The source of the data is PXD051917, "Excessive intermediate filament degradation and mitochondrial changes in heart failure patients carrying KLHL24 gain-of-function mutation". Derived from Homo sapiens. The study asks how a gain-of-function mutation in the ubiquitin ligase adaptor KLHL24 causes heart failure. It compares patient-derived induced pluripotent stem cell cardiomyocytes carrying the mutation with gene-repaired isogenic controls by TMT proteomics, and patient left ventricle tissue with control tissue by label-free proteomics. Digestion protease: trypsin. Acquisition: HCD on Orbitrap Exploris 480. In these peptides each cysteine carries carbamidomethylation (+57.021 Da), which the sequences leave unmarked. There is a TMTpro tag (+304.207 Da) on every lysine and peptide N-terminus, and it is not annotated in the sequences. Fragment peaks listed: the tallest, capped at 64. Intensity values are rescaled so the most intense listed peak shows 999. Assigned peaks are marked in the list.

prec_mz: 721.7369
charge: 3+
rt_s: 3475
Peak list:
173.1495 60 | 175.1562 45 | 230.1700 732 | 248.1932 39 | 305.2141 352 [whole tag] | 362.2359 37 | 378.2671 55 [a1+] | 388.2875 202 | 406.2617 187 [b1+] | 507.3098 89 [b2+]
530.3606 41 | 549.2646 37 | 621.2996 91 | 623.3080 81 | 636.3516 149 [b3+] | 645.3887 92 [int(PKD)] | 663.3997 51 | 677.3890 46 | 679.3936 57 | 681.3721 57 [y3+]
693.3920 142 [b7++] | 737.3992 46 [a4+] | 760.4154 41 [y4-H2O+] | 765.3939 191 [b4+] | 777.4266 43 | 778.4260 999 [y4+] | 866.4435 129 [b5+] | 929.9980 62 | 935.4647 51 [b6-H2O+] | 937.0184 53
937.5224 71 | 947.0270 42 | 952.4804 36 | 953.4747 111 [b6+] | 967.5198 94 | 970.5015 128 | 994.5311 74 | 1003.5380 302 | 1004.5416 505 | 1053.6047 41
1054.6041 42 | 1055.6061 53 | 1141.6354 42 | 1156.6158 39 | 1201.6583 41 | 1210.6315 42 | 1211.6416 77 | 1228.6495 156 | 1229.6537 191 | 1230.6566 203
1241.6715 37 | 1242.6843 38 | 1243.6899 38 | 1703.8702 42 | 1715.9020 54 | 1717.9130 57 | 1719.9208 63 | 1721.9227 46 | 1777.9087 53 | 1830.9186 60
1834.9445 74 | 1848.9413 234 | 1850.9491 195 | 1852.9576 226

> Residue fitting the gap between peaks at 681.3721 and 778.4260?
Observed 97.0539, residue mass 97.0528, matched to proline (P).

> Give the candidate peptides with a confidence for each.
{"TTEETSKPKDD": "confident, 99%"}

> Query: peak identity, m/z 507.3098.
The peak at m/z 507.3098 is b2+: the first 2 residues (TT), charge 1+.

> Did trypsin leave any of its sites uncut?
1 found, after K9.

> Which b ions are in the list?
b1, b2, b3, b4, b5, b6 and b7.

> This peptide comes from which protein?
Calpastatin (CAST, P20810), residues 698 to 708.